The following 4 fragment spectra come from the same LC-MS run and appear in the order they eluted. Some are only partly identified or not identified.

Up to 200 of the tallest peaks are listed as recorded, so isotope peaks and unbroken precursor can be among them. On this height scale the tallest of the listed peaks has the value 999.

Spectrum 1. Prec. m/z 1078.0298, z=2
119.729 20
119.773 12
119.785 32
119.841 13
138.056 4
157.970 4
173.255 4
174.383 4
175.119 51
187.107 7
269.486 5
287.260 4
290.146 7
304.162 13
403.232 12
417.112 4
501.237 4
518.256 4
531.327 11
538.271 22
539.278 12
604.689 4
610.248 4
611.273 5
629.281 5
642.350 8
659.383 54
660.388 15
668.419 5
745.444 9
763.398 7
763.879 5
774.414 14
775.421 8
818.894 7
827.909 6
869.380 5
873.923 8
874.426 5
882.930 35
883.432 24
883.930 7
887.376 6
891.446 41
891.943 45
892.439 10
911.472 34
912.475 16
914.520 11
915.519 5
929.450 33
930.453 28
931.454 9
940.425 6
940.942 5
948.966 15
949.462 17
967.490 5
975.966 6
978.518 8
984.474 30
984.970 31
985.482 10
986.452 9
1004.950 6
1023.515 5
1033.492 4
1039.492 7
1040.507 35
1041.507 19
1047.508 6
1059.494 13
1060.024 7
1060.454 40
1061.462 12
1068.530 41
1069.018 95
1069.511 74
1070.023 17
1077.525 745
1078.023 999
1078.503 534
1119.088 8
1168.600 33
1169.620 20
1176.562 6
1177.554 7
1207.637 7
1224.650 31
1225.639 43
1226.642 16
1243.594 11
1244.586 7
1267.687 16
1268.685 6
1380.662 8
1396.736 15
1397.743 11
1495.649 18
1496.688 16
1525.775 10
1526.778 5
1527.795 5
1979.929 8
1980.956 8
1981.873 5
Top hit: SVADQQEEVKEHDQKIDR with an M+1 precursor
Reliability: high
Formula: C88H144N28O35
Calculated monoisotopic mass: 2153.0349 Da
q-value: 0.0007
Protein's organism: Akkermansia muciniphila
Peaks accounted for: 175.119: y(1), 290.146: y(2), 403.232: y(3), 531.327: y(4), 659.383: y(5), 774.414: y(6), 911.472: y(7), 1040.507: y(8), 1168.600: y(9), 1267.687: y(10), 1396.736: y(11), 1525.775: y(12), 763.398: y(12)^2, 891.446: y(14)^2, 948.966: y(15)^2, 984.474: y(16)^2, 187.107: b(2), 501.237: b(5), 629.281: b(6), 887.376: b(8), 986.452: b(9), 1243.594: b(11), 1380.662: b(12), 1495.649: b(13), 1979.929: b(17), 642.350: y(5)-17, 818.894: y(13)-17^2, 882.930: y(14)-17^2, 940.425: y(15)-17^2, 975.966: y(16)-17^2, 611.273: b(6)-18, 869.380: b(8)-18, 1068.530: prec-18^2, 1069.018: prec-17^2, 1077.525: prec^2, 660.388: y(5) M+1, 775.421: y(6) M+1, 883.432: y(14)-17^2 M+1, 883.930: y(14)-17^2 M+2, 891.943: y(14)^2 M+1, 892.439: y(14)^2 M+2, 912.475: y(7) M+1, 949.462: y(15)^2 M+1, 984.970: y(16)^2 M+1, 1041.507: y(8) M+1, 1069.511: prec-17^2 M+1, 1078.023: prec^2 M+1, 1268.685: y(10) M+1, 1397.743: y(11) M+1, 1526.778: y(12) M+1

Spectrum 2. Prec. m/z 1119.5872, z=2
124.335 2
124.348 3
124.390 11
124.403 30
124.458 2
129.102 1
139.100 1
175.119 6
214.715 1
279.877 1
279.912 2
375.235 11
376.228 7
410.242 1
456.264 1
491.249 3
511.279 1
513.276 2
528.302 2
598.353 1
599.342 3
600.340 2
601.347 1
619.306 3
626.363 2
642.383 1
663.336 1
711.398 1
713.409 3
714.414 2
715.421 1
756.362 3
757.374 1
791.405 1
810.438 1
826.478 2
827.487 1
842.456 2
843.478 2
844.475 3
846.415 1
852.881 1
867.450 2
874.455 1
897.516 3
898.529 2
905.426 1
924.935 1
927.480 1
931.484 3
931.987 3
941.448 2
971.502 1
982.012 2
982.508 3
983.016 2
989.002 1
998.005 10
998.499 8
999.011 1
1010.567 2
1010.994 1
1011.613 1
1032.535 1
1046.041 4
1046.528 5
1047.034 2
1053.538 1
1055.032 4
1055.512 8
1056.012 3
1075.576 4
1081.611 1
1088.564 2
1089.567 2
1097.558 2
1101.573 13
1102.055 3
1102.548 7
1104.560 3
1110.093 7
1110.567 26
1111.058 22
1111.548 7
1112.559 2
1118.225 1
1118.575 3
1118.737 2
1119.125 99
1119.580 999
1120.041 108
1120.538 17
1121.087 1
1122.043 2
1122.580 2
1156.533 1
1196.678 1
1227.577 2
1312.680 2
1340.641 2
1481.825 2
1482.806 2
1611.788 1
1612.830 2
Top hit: ARGEVISIALANTGQHQDTGAK with an M+1 precursor
Reliability: high
Formula: C93H157N31O33
Calculated monoisotopic mass: 2236.1560 Da
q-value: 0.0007
Protein's organism: Akkermansia muciniphila
Peaks accounted for: 376.228: y(4), 491.249: y(5), 619.306: y(6), 756.362: y(7), 941.448: y(9), 1156.533: y(11), 1227.577: y(12), 1340.641: y(13), 1611.788: y(16), 513.276: b(5), 626.363: b(6), 713.409: b(7), 826.478: b(8), 897.516: b(9), 598.353: b(12)^2, 1481.825: b(15), 931.484: b(18)^2, 982.012: b(19)^2, 1046.041: b(21)^2, 129.102: y(1)-18, 1110.093: prec-18^2, 1110.567: prec-17^2, 714.414: b(7) M+1, 715.421: b(7) M+2, 827.487: b(8) M+1, 931.987: b(18)^2 M+1, 982.508: b(19)^2 M+1, 983.016: b(19)^2 M+2

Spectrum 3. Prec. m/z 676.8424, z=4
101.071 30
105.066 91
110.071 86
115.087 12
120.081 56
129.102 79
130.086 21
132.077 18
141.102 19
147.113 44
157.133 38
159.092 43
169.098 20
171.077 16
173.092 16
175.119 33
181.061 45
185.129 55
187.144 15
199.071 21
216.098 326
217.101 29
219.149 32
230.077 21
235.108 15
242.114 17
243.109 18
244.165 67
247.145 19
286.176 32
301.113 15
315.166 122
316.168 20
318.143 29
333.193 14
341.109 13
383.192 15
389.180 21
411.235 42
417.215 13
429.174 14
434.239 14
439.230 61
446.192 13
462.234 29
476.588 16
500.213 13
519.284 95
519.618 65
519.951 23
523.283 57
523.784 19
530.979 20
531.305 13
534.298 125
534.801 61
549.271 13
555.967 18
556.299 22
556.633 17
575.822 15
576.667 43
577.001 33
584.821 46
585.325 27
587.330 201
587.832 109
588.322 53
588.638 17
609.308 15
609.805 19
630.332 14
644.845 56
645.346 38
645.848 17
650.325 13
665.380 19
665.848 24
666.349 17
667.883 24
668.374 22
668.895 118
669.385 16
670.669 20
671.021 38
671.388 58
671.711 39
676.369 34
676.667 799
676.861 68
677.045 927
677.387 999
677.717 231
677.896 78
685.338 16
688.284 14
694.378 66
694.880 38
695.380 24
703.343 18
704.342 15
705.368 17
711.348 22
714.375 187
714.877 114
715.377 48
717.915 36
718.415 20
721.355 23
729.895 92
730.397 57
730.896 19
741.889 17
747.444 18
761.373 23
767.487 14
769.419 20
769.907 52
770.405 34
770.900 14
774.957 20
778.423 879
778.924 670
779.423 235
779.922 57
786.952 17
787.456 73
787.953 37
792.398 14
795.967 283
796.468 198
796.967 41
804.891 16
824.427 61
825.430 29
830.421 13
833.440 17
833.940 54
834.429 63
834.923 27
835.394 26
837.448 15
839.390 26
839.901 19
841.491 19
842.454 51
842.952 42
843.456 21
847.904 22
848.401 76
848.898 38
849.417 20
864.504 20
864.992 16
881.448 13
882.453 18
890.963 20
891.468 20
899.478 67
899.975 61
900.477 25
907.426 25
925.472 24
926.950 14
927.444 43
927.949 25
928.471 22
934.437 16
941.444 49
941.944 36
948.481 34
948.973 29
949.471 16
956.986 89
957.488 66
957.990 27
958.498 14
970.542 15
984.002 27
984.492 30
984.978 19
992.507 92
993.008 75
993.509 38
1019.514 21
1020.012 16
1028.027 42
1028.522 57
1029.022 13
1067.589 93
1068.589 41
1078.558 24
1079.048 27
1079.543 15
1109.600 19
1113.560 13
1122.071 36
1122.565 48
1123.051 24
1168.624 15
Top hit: SQVFSTAADNQPAVDIRIC[Propionamide]QGERK
Reliability: low
Peaks accounted for: 147.113: y(1), 587.330: y(9)^2, 644.845: y(10)^2, 694.378: y(11)^2, 729.895: y(12)^2, 778.423: y(13)^2, 519.284: y(13)^3, 842.454: y(14)^2, 899.478: y(15)^2, 956.986: y(16)^2, 992.507: y(17)^2, 1028.027: y(18)^2, 1078.558: y(19)^2, 1122.071: y(20)^2, 830.421: y(22)^3, 216.098: b(2), 315.166: b(3), 462.234: b(4), 549.271: b(5), 721.355: b(7), 792.398: b(8), 907.426: b(9), 129.102: y(1)-18, 130.086: y(1)-17, 769.419: y(13)-18^2, 769.907: y(13)-17^2, 833.440: y(14)-18^2, 833.940: y(14)-17^2, 890.963: y(15)-17^2, 984.002: y(17)-17^2, 1019.514: y(18)-17^2, 1113.560: y(20)-17^2, 199.071: b(2)-17, 703.343: b(7)-18, 948.481: b(18)-18^2, 434.239: a(4), 141.102: internal PA-28, 169.098: internal PA, 173.092: internal TA, 219.149: internal VF-28, 230.077: internal DN, 235.108: internal FS, 243.109: internal NQ, 247.145: internal VF, 301.113: internal ADN, 383.192: internal PAVD, 429.174: internal ADNQ, 101.071: immonium Q, 120.081: immonium F, 217.101: b(2) M+1, 316.168: b(3) M+1, 519.618: y(13)^3 M+1, 519.951: y(13)^3 M+2, 587.832: y(9)^2 M+1, 645.346: y(10)^2 M+1, 645.848: y(10)^2 M+2, 694.880: y(11)^2 M+1, 695.380: y(11)^2 M+2, 704.342: b(7)-18 M+1, 730.397: y(12)^2 M+1, 730.896: y(12)^2 M+2, 770.405: y(13)-17^2 M+1, 770.900: y(13)-17^2 M+2, 778.924: y(13)^2 M+1, 779.423: y(13)^2 M+2, 779.922: y(13)^2 M+3, 842.952: y(14)^2 M+1, 843.456: y(14)^2 M+2, 891.468: y(15)-17^2 M+1, 899.975: y(15)^2 M+1, 900.477: y(15)^2 M+2, 957.488: y(16)^2 M+1, 957.990: y(16)^2 M+2, 958.498: y(16)^2 M+3, 993.008: y(17)^2 M+1, 993.509: y(17)^2 M+2, 1020.012: y(18)-17^2 M+1, 1028.522: y(18)^2 M+1, 1029.022: y(18)^2 M+2, 1122.565: y(20)^2 M+1

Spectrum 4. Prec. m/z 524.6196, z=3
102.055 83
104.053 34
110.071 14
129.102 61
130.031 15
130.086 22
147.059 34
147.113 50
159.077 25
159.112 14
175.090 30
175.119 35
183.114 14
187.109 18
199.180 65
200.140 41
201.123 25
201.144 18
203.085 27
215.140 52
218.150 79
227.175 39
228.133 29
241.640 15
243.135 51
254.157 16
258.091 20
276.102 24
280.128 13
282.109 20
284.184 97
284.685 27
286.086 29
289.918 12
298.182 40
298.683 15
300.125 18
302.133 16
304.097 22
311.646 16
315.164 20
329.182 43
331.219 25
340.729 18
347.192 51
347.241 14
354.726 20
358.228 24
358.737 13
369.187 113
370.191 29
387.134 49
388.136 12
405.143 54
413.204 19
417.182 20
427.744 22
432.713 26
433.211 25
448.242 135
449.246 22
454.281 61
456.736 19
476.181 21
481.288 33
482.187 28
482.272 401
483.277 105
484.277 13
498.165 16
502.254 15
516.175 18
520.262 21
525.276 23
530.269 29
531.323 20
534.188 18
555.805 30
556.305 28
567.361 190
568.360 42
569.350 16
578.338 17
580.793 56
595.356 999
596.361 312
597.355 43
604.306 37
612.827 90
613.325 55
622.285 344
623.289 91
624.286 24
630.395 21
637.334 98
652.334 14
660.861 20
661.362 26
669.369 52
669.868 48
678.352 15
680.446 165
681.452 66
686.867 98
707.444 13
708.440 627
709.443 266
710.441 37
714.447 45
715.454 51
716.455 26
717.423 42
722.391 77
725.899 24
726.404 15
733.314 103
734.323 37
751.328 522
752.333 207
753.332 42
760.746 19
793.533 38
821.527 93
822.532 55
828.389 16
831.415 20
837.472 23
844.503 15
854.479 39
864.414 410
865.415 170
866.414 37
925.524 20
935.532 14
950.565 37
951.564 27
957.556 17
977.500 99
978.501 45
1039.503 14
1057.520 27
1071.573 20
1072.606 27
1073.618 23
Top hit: PRDIIILEC[Propionamide]TEAK
Reliability: fairly high
Formula: C68H118N18O22S
Calculated monoisotopic mass: 1570.8389 Da
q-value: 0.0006
Protein's organism: Akkermansia muciniphila
Peaks accounted for: 147.113: y(1), 218.150: y(2), 347.192: y(3), 448.242: y(4), 622.285: y(5), 311.646: y(5)^2, 751.328: y(6), 864.414: y(7), 432.713: y(7)^2, 977.500: y(8), 369.187: b(3), 482.272: b(4), 241.640: b(4)^2, 595.356: b(5), 298.182: b(5)^2, 708.440: b(6), 354.726: b(6)^2, 821.527: b(7), 950.565: b(8), 129.102: y(1)-18, 130.086: y(1)-17, 200.140: y(2)-18, 201.123: y(2)-17, 329.182: y(3)-18, 733.314: y(6)-18, 454.281: a(4), 567.361: a(5), 680.446: a(6), 793.533: a(7), 199.180: internal II-28, 215.140: internal LE-28, 227.175: internal II, 243.135: internal LE, 258.091: internal C[Propionamide]T-18, 276.102: internal C[Propionamide]T, 286.086: internal EC[Propionamide]-18, 302.133: internal TEA, 304.097: internal EC[Propionamide], 387.134: internal EC[Propionamide]T-18, 405.143: internal EC[Propionamide]T, 417.182: internal LEC[Propionamide], 476.181: internal C[Propionamide]TEA, 534.188: internal EC[Propionamide]TE, 102.055: immonium E, 298.683: b(5)^2 M+1, 370.191: b(3) M+1, 388.136: internal EC[Propionamide]T-18 M+1, 433.211: y(7)^2 M+1, 449.246: y(4) M+1, 483.277: b(4) M+1, 484.277: b(4) M+2, 568.360: a(5) M+1, 596.361: b(5) M+1, 623.289: y(5) M+1, 624.286: y(5) M+2, 681.452: a(6) M+1, 709.443: b(6) M+1, 710.441: b(6) M+2, 734.323: y(6)-18 M+1, 752.333: y(6) M+1, 753.332: y(6) M+2, 822.532: b(7) M+1, 865.415: y(7) M+1, 866.414: y(7) M+2, 951.564: b(8) M+1, 978.501: y(8) M+1

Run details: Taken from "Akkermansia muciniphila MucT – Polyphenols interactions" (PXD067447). Taxon: Akkermansia muciniphila ATCC BAA-835. Recorded for this sample: strain: MucT (ATCC BAA-835); material: cells; medium: basal medium; treatment: vehicle control; time: 21 h. The peptides result from digestion with trypsin. Measured on Orbitrap Exploris 480 (HCD).